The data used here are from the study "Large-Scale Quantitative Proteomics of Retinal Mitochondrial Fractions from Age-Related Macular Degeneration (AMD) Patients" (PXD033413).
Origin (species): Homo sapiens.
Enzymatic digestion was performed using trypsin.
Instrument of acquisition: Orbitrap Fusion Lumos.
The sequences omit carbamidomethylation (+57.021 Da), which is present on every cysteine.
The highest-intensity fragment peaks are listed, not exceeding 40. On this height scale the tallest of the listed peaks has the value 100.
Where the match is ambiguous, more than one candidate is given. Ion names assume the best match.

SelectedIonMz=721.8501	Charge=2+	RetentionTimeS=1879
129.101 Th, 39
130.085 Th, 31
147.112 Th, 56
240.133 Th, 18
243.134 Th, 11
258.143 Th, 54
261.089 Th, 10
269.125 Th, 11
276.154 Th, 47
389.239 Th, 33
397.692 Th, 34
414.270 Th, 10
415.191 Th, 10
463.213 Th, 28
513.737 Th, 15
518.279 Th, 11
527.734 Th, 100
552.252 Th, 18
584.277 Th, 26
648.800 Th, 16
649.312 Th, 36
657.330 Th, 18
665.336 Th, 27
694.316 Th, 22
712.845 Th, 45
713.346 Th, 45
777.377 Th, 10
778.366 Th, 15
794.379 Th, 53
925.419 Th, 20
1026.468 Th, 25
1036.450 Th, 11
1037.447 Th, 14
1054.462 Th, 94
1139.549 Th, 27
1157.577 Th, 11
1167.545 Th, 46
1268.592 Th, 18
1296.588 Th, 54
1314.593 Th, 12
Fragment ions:
y(1) 147.112
y(2) 276.154
y(3) 389.239
y(4) 518.279
y(6) 778.366
y(10)^2 657.330
b(3) 415.191
b(4) 552.252
b(5) 665.336
b(6) 794.379
b(6)^2 397.692
b(7) 925.419
b(7)^2 463.213
b(8) 1054.462
b(8)^2 527.734
b(9) 1167.545
b(9)^2 584.277
b(10) 1296.588
b(10)^2 648.800
y(1)-H2O 129.101
y(1)-NH3 130.085
y(2)-H2O 258.143
b(2)-NH3 269.125
b(8)-H2O 1036.450
a(8) 1026.468
a(9) 1139.549
a(10) 1268.592
parent-H2O^2 712.845
internal LE 243.134
internal EM 261.089
parent-H2O^2 13C 713.346
b(8)-H2O 13C 1037.447
Peptide call: EREHLEMELEK
Conf.: 0.99
Mods: none
Formula: C60H99N17O22S
Calculated mass: 1441.6871 Da
Precursor mass error: -1.0 ppm
Explained intensity: 89%
From protein: Kinectin (KTN1, Q86UP2)
Protein's organism: Homo sapiens
Order not fixed by the main ion series: R2-E3